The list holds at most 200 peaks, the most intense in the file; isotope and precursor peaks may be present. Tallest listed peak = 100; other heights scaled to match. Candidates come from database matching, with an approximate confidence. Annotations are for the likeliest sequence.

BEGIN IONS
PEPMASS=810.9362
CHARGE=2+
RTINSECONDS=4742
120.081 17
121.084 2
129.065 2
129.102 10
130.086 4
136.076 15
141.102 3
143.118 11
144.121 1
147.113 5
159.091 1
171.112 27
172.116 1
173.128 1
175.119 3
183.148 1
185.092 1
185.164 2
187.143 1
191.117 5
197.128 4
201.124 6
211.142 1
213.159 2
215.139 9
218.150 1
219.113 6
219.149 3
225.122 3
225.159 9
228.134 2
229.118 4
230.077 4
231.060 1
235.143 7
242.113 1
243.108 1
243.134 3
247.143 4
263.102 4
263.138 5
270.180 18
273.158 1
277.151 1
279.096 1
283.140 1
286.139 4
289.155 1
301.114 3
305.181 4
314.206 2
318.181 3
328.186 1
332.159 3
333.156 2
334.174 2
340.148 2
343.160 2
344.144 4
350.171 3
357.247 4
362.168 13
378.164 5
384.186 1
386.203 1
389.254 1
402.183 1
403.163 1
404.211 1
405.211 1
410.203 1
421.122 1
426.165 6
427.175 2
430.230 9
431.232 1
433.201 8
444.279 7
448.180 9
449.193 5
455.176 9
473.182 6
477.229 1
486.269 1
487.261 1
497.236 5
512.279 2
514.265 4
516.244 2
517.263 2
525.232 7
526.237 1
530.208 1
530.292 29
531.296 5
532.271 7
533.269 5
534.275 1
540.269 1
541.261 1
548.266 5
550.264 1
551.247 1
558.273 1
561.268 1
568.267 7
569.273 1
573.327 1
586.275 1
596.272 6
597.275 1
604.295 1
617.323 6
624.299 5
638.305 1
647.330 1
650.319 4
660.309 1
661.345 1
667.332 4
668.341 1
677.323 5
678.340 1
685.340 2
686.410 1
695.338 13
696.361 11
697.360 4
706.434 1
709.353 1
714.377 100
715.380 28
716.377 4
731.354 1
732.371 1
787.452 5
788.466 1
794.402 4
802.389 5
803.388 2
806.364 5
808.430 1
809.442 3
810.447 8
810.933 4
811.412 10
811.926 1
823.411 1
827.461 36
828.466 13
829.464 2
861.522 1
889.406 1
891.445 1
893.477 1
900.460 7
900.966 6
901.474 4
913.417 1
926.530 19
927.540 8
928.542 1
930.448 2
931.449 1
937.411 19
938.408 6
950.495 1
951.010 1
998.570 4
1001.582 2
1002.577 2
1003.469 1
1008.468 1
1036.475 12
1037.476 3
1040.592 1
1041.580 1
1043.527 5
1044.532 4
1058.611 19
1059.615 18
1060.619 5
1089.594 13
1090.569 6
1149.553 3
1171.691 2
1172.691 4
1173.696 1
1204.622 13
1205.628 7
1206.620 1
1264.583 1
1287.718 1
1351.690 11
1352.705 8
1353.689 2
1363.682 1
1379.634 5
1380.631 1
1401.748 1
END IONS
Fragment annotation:
120.081	imm F
121.084	imm F M+1
129.102	y1-H2O
130.086	y1-NH3
136.076	imm Y
143.118	a2
144.121	a2 M+1
147.113	y1
171.112	b2
172.116	b2 M+1
183.148	int IP-CO
185.092	int PS
185.164	int VI-CO
211.142	int IP
213.159	int VI
219.149	int VF-CO
235.143	int YV-CO
247.143	int VF
263.102	int FD
263.138	int YV
270.180	b3
279.096	int DY
283.140	int PQG
305.181	y3
318.181	int AVF
362.168	int VFD
378.164	int DYV
384.186	int PQGT
410.203	int PSPQ
426.165	int FDY
512.279	y5-H2O
514.265	b5-H2O
525.232	int VFDY
526.237	int VFDY M+1
530.292	y5
531.296	y5 M+1
532.271	b5
617.323	y6
677.323	b6-H2O
695.338	b6
696.361	y7-H2O
697.360	y7-H2O M+1
714.377	y7
715.380	y7 M+1
716.377	y7 M+2
794.402	b7
810.933	prec++
827.461	y8
828.466	y8 M+1
829.464	y8 M+2
926.530	y9
927.540	y9 M+1
928.542	y9 M+2
1089.594	y10
1204.622	y11
1205.628	y11 M+1
1351.690	y12
Putative peptide: VAVFDYVIPSPQGTK
Confidence: confident, 99%
Elemental formula: C76H117N17O22 | Monoisotopic mass: 1619.8559 Da | Error: +1.2 ppm
Likely also present: FANDIGTITLESPIK (2+, m/z 809.94): b2 219.113, b3 333.156, y3 357.247, y4 444.279, b4 448.180, b5 561.268, y5 573.327, y6 686.410, y7 787.452, y9 1001.582, y10 1058.611, y11 1171.691

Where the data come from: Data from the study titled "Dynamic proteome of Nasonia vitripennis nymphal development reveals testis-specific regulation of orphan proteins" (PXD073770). Origin (species): Nasonia vitripennis. The protein sample was treated with trypsin for digestion. Instrument of acquisition: Q Exactive HF.